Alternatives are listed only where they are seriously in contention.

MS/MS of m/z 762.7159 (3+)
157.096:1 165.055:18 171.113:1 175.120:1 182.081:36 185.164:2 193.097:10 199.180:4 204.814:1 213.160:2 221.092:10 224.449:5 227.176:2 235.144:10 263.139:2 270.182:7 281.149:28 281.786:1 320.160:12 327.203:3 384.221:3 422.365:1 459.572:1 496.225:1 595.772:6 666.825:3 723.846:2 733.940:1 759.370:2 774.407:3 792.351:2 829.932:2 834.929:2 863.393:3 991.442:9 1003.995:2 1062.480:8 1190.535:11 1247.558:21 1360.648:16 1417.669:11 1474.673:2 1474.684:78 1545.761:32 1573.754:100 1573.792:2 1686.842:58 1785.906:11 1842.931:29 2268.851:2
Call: GIMSHHEAQAQGLGGVLVGYVY (0.99)
Modified residues: none; Calculated monoisotopic mass: 2285.1263 Da; Explained intensity: 88%; Backbone bonds with an ion: 16 of 21; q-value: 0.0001; From protein: Small ribosomal subunit protein uS8 (rps8p, A0A060HD85)
Peak identities:
y1: 182.081
y2: 281.149
b2: 171.113
b7: 792.351
b8: 863.393
b9: 991.442
b9 2+: 496.225
b10: 1062.480
b11: 1190.535
b11 2+: 595.772
b12: 1247.558
b13: 1360.648
b14: 1417.669
b15: 1474.684
b16: 1573.754
b17: 1686.842
b18: 1785.906
b19: 1842.931
y2-H2O: 263.139
a16: 1545.761
int(GV): 157.096
int(VL-CO): 185.164
int(GY-CO): 193.097
int(VL): 213.160
int(GY): 221.092
int(GVL): 270.182
int(VGY): 320.160
int(LGGV): 327.203

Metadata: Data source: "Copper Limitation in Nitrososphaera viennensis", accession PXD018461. The sample originates from Nitrososphaera viennensis EN76. Enzyme used for proteolysis: trypsin. Instrument: Q Exactive Plus. These are deconvoluted peaks, so an ion of higher charge, the precursor included, can appear at its 1+ m/z.